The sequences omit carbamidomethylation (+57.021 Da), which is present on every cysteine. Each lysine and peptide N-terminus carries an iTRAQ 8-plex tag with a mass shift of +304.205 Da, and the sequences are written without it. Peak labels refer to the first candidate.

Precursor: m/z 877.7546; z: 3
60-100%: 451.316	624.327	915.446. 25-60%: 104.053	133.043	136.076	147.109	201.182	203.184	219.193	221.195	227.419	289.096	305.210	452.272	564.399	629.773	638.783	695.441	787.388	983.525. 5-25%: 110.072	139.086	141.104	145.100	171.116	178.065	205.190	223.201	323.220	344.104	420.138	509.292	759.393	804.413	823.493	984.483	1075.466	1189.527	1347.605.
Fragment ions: 451.316 = y1 | 564.399 = y2 | 695.441 = y3 | 823.493 = y4 | 983.525 = y5 | 452.272 = b1 | 509.292 = b2 | 624.327 = b3 | 787.388 = b4 | 915.446 = b5 | 1075.466 = b6 | 1189.527 = b7 | 1347.605 = b9 | 759.393 = a4 | 289.096 = int QC | 104.053 = immonium M | 133.043 = immonium C(cam) | 136.076 = immonium Y | 305.210 = tag ion
What it could be: {"FGDYQCNSAMGICQMLK": "confident"}
PTMs: only the fixed ones
Calculated mass: 2630.2575 Da
Mass error: -5.9 ppm
Share of listed intensity explained: 63%
Cleavages seen: 13 of 16
Order taken from the database: S8-A9, M10-I12

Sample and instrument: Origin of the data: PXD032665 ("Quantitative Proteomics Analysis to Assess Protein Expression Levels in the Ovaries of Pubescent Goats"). Organism(s): Capra hircus. Recorded for this sample: strain: Anhui white goat; material: ovary; itraq mix: prepubertal and pubertal ovaries. Protease: trypsin. Analysis was carried out on Q Exactive HF.